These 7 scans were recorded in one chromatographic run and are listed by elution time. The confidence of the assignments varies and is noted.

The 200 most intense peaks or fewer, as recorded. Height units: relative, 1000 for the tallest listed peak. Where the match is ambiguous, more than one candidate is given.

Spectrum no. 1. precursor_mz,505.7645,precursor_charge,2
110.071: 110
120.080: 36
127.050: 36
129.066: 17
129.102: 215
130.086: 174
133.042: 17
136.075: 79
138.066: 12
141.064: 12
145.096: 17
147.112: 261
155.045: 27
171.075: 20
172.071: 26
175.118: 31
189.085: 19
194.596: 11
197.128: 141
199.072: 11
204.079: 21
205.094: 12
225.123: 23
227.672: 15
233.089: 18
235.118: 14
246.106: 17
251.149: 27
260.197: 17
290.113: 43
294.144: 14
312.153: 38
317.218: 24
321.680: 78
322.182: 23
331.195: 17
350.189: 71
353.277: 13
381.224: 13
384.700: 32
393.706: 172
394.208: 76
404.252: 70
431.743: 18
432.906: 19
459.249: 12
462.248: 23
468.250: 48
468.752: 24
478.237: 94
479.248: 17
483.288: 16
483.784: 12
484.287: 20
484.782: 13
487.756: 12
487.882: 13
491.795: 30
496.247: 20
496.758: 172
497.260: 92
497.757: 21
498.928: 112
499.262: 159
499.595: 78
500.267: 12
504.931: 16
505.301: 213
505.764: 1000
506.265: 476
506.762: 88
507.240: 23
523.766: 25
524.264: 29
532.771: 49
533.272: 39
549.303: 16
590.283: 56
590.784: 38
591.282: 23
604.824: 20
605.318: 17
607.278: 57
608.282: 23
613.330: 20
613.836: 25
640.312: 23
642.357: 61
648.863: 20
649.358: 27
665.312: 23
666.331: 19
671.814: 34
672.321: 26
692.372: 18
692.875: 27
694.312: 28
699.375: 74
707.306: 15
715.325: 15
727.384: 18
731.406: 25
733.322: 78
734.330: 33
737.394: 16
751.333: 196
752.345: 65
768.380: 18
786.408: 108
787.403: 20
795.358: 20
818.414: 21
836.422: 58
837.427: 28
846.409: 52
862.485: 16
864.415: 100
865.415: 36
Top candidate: (pyro)-EISGHTSGIK
ID confidence: medium
Fragment ions: y1 147.112; y2 260.197; y3 317.218; y4 404.252; y6 642.357; y6^2 321.680; y7 699.375; y7^2 350.189; y8 786.408; y8^2 393.706; b2 225.123; b3 312.153; b6 607.278; b7 694.312; b8 751.333; b9 864.415; y1-H2O 129.102; y1-NH3 130.086; y8-H2O^2 384.700; b3-H2O 294.144; b8-H2O 733.322; b9-H2O 846.409; a2 197.128; a9 836.422; parent-H2O^2 496.758; parent^2 505.764; int(TS-H2O) 171.075; int(TS) 189.085; int(TSG) 246.106; H immonium 110.071; y6^2 isotope 322.182; y8^2 isotope 394.208; parent-H2O^2 isotope 497.260; parent-H2O^2 2nd isotope 497.757; parent^2 isotope 506.265; parent^2 2nd isotope 506.762; b6 isotope 608.282; b8-H2O isotope 734.330; a9 isotope 837.427; b9 isotope 865.415

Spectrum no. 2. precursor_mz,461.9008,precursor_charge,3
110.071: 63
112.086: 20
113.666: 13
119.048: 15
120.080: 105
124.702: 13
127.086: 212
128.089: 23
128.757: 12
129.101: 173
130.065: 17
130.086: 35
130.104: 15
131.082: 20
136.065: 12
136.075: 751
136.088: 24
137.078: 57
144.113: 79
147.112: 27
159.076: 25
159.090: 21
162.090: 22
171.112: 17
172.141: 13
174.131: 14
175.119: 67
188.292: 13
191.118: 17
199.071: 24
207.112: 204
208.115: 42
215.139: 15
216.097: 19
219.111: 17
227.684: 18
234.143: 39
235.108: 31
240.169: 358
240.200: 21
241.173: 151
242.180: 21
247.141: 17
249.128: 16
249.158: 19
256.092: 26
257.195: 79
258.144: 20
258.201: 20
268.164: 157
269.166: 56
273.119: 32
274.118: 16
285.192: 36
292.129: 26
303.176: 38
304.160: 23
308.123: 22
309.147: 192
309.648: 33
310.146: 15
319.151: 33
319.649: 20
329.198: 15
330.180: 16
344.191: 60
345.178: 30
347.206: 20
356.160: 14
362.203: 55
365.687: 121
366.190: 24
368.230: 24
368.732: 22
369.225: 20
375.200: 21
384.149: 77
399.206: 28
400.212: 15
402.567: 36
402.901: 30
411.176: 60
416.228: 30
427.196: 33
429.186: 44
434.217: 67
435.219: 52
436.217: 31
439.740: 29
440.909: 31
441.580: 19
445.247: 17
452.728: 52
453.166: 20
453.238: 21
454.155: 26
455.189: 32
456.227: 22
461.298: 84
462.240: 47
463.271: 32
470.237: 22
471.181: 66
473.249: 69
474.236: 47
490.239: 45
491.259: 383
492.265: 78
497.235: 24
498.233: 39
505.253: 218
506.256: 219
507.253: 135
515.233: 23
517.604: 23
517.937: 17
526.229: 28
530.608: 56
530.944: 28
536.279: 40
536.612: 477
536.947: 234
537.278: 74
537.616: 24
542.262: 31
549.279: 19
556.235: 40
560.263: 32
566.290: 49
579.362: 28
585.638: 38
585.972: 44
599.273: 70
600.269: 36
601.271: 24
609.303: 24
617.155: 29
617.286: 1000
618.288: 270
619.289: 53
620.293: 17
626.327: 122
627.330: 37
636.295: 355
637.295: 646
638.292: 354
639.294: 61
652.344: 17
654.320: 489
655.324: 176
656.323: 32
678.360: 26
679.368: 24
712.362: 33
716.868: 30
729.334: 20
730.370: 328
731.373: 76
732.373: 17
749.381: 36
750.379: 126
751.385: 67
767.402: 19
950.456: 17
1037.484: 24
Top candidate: KAFSGYLGT(-h2o)DQSK
ID confidence: low
Alternatives: KAFSGYLGTD(-h2o)QSK (low)
Fragment ions (top candidate): y1 147.112; y2 234.143; y3 362.203; y5 560.263; y6 617.286; y6^2 309.147; y7 730.370; y7^2 365.687; y9 950.456; y10 1037.484; b3 347.206; b5 491.259; b6 654.320; b7 767.402; y1-H2O 129.101; y1-NH3 130.086; y3-H2O 344.191; y3-NH3 345.178; y6-H2O 599.273; y7-H2O 712.362; b3-H2O 329.198; b3-NH3 330.180; b4-H2O 416.228; b5-H2O 473.249; b5-NH3 474.236; b6-NH3 637.295; b6-NH3^2 319.151; b7-NH3 750.379; b7-H2O^2 375.200; a2 172.141; a6 626.327; parent-NH3^3 456.227; int(LG) 171.112; int(AF-CO) 191.118; int(T(-h2o)D) 199.071; int(FS-CO) 207.112; int(QS) 216.097; int(AF) 219.111; int(FS) 235.108; int(GT(-h2o)D) 256.092; int(FSG-H2O) 274.118; int(FSG) 292.129; int(SGY) 308.123; int(GT(-h2o)DQ) 384.149; int(FSGY) 455.189; F immonium 120.080; Y immonium 136.075; y1-H2O isotope 130.104; Y immonium isotope 137.078; int(FS-CO) isotope 208.115; y6^2 isotope 309.648; y7^2 isotope 366.190; b5 isotope 492.265; y6 isotope 618.288; y6 2nd isotope 619.289; y6 3rd isotope 620.293; a6 isotope 627.330; b6 isotope 655.324; b6 2nd isotope 656.323; y7 isotope 731.373; y7 2nd isotope 732.373; b7-NH3 isotope 751.385

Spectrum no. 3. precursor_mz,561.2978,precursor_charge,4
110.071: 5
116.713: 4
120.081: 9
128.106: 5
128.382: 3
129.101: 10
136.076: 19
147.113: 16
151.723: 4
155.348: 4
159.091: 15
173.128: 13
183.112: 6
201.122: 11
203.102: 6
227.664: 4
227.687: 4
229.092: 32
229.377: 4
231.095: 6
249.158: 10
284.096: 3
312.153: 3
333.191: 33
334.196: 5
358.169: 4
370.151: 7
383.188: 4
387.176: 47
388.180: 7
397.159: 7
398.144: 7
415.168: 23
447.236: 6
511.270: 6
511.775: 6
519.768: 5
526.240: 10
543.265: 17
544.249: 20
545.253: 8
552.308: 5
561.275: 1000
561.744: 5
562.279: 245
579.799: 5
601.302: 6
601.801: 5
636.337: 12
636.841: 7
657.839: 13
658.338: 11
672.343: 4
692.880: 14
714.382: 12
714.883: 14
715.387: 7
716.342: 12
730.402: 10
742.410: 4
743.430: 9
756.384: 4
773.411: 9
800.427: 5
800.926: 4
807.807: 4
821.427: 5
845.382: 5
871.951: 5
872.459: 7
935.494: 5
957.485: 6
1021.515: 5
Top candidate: VTEGLTDVILYHQPDDK(carb)KK
ID confidence: low
Alternatives: VTEGLTDVILYHQPDDKK(carb)K (very low)
Fragment ions (top candidate): y1 147.113; y6 773.411; y8^2 519.768; y9^2 601.302; y10^2 657.839; y11^2 714.382; y13^2 821.427; y14^2 871.951; y17^2 1021.515; y17^4 511.270; b2 201.122; b7 716.342; y1-H2O 129.101; y6-NH3 756.384; b2-H2O 183.112; b3-H2O 312.153; a2 173.128; int(YHQP) 526.240; H immonium 110.071; Y immonium 136.076; y9^2 isotope 601.801; y10^2 isotope 658.338; y11^2 isotope 714.883; y11^2 2nd isotope 715.387; y14^2 isotope 872.459

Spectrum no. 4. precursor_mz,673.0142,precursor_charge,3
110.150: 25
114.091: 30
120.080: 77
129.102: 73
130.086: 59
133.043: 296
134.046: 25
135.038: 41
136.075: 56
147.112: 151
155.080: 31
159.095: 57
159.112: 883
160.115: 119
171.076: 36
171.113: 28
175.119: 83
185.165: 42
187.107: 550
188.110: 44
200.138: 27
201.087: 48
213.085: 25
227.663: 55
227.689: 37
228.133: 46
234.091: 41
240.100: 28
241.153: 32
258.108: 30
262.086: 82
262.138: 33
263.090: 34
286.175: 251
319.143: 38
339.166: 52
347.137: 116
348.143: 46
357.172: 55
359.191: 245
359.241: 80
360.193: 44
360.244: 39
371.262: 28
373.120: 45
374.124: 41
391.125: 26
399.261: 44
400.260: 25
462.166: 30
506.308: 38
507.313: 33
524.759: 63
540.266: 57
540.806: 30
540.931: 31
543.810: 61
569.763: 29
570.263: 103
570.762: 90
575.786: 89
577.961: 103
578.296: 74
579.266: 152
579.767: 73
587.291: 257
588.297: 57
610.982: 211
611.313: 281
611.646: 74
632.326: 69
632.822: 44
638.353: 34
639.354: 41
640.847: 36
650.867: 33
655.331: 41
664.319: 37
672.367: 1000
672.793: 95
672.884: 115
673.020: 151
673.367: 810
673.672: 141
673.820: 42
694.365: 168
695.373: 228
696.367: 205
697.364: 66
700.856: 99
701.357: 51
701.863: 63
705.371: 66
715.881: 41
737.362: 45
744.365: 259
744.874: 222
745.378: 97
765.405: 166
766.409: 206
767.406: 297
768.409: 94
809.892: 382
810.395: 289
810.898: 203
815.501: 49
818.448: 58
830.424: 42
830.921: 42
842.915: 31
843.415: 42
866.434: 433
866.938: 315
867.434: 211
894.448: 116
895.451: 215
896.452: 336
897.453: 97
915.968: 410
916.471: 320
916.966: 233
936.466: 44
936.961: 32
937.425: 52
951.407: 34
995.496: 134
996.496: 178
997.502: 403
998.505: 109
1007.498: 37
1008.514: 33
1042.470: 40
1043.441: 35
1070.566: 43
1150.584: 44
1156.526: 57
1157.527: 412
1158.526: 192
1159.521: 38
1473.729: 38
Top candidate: SVVLMSHLGRPD(-h2o)GVPMPDK
ID confidence: fairly high
Fragment ions: y1 147.112; y2 262.138; y3 359.191; y5 587.291; y11^2 575.786; y12^2 632.326; y13^2 700.856; y14^2 744.365; y15^2 809.892; y16^2 866.434; y16^3 577.961; y17^2 915.968; y17^3 610.982; b2 187.107; b3 286.175; b4 399.261; b10^2 540.806; b14^2 715.881; y1-H2O 129.102; y1-NH3 130.086; y5-NH3 570.263; a2 159.112; a4 371.262; a2 isotope 160.115; b2 isotope 188.110; y3 isotope 360.193; y16^3 isotope 578.296; y5 isotope 588.297; y17^3 isotope 611.313; y17^3 2nd isotope 611.646; y12^2 isotope 632.822; y13^2 isotope 701.357; y13^2 2nd isotope 701.863; y14^2 isotope 744.874; y14^2 2nd isotope 745.378; y15^2 isotope 810.395; y15^2 2nd isotope 810.898; y16^2 isotope 866.938; y16^2 2nd isotope 867.434; y17^2 isotope 916.471; y17^2 2nd isotope 916.966

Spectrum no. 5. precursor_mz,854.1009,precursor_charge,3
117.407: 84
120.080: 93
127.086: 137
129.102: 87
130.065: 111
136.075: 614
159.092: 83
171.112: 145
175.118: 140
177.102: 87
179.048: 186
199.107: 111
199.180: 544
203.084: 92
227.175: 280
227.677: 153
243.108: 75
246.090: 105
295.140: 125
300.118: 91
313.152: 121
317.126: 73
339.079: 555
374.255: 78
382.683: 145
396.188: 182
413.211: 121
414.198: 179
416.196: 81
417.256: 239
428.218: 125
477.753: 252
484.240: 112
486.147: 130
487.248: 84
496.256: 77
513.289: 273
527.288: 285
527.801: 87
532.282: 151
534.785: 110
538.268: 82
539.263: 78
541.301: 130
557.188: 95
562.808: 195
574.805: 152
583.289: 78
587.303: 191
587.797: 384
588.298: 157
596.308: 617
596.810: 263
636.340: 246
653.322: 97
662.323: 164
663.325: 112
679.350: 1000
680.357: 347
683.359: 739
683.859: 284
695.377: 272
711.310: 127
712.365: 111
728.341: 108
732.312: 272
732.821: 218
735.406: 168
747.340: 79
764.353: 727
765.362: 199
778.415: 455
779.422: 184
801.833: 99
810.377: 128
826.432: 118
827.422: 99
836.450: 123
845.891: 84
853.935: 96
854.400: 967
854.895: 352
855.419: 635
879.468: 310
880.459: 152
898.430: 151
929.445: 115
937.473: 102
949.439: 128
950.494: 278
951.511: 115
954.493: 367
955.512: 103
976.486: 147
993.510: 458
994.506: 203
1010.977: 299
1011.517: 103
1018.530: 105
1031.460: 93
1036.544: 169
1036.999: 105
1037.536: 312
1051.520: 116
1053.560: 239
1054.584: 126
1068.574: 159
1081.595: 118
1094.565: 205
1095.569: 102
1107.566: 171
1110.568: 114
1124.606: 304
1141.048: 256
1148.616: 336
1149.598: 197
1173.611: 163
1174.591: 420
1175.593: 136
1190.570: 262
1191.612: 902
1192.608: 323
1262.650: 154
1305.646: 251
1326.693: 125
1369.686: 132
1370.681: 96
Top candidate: LIGDAAK(carb)NQVAMNP(ox)QNTVFDAKR
ID confidence: fairly high
Fragment ions: y1 175.118; y3 374.255; y5 636.340; y6 735.406; y7 836.450; y8 950.494; y10 1191.612; y10^2 596.308; y11 1305.646; y11^2 653.322; b2 227.175; b6 541.301; b8 826.432; b9 954.493; b9^2 477.753; b10 1053.560; b10^2 527.288; b11 1124.606; b11^2 562.808; b13 1369.686; y10-H2O 1173.611; y10-NH3 1174.591; y10-H2O^2 587.303; y10-NH3^2 587.797; y18-H2O^2 1036.999; b7-NH3 695.377; b9-NH3 937.473; b10-NH3 1036.544; b11-NH3 1107.566; a2 199.180; int(AMN) 317.126; int(NQVA) 413.211; int(VAMN) 416.196; F immonium 120.080; y10-NH3^2 isotope 588.298; y10^2 isotope 596.810; y10-NH3 isotope 1175.593; y10 isotope 1192.608; b13 isotope 1370.681

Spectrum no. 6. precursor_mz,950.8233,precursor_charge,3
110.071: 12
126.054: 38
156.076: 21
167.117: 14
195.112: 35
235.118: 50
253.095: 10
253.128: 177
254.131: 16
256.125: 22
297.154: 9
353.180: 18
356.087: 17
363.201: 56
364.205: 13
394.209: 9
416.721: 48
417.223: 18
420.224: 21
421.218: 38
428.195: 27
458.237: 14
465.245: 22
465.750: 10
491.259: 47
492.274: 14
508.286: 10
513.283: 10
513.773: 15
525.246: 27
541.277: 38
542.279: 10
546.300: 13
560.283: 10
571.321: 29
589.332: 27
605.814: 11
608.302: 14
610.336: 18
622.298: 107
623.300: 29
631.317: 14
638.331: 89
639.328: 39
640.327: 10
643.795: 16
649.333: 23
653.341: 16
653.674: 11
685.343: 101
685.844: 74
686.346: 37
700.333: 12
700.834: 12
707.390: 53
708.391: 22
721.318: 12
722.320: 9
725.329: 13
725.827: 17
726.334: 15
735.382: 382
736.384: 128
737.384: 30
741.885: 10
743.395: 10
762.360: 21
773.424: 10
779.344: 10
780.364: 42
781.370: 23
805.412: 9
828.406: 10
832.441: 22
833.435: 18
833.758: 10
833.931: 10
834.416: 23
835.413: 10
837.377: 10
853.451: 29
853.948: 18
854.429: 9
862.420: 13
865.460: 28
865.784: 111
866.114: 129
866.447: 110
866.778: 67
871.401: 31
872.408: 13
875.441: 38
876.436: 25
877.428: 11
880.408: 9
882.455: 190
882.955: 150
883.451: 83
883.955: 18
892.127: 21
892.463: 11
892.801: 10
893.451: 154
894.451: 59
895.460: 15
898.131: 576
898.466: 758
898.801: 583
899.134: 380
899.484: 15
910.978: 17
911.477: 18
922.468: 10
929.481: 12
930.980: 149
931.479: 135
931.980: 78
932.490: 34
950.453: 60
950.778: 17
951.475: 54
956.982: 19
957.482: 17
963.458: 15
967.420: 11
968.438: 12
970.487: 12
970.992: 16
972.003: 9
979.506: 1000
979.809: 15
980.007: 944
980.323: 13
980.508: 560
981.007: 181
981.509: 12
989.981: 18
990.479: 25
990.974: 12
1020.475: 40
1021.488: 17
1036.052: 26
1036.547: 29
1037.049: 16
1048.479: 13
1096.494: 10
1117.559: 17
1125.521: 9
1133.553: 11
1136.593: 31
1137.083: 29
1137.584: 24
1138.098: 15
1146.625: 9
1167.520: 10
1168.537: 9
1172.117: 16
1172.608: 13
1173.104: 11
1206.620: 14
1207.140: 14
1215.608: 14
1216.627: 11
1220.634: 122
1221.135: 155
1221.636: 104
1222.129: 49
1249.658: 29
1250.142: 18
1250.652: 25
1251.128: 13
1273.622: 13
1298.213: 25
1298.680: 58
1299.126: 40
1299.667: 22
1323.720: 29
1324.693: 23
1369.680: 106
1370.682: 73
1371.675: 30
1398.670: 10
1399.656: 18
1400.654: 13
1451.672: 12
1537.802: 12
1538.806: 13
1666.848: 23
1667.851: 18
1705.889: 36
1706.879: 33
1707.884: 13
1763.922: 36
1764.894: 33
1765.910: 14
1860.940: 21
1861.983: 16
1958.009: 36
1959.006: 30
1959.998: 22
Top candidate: unassigned

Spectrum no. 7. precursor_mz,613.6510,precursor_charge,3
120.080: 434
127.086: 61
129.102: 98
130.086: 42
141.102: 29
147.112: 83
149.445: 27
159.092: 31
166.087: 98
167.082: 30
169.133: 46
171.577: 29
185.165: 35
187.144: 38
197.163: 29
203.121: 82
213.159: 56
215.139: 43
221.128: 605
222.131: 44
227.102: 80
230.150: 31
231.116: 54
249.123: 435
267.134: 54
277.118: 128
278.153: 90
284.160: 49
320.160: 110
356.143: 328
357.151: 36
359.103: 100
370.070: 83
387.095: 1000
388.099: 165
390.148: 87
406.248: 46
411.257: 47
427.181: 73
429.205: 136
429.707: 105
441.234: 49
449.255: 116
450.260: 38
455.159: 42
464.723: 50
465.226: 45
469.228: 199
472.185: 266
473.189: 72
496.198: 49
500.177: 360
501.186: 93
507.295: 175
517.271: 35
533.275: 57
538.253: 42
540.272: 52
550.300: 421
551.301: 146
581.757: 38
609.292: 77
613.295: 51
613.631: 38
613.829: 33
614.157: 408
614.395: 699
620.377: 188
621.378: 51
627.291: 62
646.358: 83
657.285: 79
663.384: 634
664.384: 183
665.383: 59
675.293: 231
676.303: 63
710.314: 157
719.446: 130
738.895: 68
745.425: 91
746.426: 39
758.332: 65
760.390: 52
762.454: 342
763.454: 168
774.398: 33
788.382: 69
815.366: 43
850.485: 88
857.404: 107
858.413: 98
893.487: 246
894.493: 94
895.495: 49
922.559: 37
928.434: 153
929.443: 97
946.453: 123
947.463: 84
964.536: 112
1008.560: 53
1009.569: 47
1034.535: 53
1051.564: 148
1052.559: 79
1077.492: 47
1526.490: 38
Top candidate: TFAPEEISAMVLTK(carb)MK
ID confidence: fairly high
Fragment ions: y1 147.112; y2 278.153; y3 449.255; y4 550.300; y5 663.384; y6 762.454; y7 893.487; y8 964.536; y9 1051.564; y13^2 760.390; b2 249.123; b3 320.160; b6 675.293; b7 788.382; b9 946.453; b10 1077.492; y1-H2O 129.102; y1-NH3 130.086; y4-NH3 533.275; y5-NH3 646.358; y6-NH3 745.425; y9-NH3 1034.535; b2-H2O 231.116; b6-H2O 657.285; b8-H2O 857.404; b9-H2O 928.434; a2 221.128; int(VL-CO) 185.165; int(LT-CO) 187.144; int(VL) 213.159; int(LT) 215.139; int(PE) 227.102; int(PEE) 356.143; int(APEE) 427.181; int(PEEI) 469.228; F immonium 120.080; a2 isotope 222.131; y3 isotope 450.260; y4 isotope 551.301; y5 isotope 664.384; y5 2nd isotope 665.383; y6-NH3 isotope 746.426; y6 isotope 763.454; b8-H2O isotope 858.413; y7 isotope 894.493; y7 2nd isotope 895.495; b9-H2O isotope 929.443; b9 isotope 947.463; y9 isotope 1052.559

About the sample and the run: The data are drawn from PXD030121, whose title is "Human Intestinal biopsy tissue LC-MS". This sample is of Homo sapiens origin. Proteomic analysis of colon biopsy tissue from ulcerative colitis patients, comparing responders and non-responders to infliximab, and severe versus mild disease without infliximab history. The aim is to identify candidate drug targets and predictors of non-response to infliximab. Sample conditions: material: colon biopsy tissue; clinical group: severe ulcerative colitis; treatment: none (no infliximab history). Proteins were subjected to digestion with trypsin. The spectra come from Orbitrap Exploris 480, and fragmentation was by HCD.